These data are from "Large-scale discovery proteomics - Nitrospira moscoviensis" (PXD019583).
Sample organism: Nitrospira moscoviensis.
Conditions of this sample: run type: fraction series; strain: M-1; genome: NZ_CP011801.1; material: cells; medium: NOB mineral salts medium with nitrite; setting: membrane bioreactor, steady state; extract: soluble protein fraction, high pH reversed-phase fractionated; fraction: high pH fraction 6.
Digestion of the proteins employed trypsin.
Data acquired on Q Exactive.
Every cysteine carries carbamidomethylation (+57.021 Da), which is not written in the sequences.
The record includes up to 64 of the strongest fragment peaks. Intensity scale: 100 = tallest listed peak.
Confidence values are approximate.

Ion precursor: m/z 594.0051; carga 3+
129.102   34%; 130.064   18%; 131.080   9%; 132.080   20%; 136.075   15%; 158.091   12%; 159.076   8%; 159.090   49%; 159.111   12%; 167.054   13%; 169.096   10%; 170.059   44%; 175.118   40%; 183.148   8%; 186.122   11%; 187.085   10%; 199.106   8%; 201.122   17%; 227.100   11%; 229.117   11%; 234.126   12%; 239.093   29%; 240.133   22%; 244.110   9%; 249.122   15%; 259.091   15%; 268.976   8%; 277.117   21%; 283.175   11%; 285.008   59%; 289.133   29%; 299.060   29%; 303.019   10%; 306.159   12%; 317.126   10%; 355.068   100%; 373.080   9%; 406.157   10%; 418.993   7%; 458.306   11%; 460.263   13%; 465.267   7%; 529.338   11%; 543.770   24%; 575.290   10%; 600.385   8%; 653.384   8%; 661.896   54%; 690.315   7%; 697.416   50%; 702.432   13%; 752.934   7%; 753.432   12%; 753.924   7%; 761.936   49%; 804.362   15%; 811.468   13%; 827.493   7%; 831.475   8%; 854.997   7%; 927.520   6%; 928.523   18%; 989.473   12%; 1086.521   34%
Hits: {"ASVEAPLRENLAAGLLR": "near certain, 99%"}
Formula: C77H134N24O24 | Precursor error: -3.8 ppm | Explained intensity: 26% | Cleavages seen: 8 of 16 | Source protein: Ribosomal RNA large subunit methyltransferase L (rlmL, A0A0K2GCQ2) | Protein positions: 171-187 | Species: Nitrospira moscoviensis | Stretches of unproven order: A1-S2, P6-L11, G14-L16
Peak assignments: [(175.118, "y1+"), (458.306, "y4+"), (529.338, "y5+"), (600.385, "y6+"), (661.896, "y12++"), (697.416, "y13++"), (761.936, "y14++"), (811.468, "y15++"), (159.076, "b2+"), (158.091, "y1-NH3+"), (653.384, "y12-NH3++"), (752.934, "y14-H2O++"), (240.133, "b3-H2O+"), (131.080, "a2+"), (753.432, "y14-H2O++ isotope")]
Apparently also in the isolation window: WFEEVPGKNDDVWR (3+), giving y3+ 460.263, y4+ 575.290, y5+ 690.315, y6+ 804.362, y8+ 989.473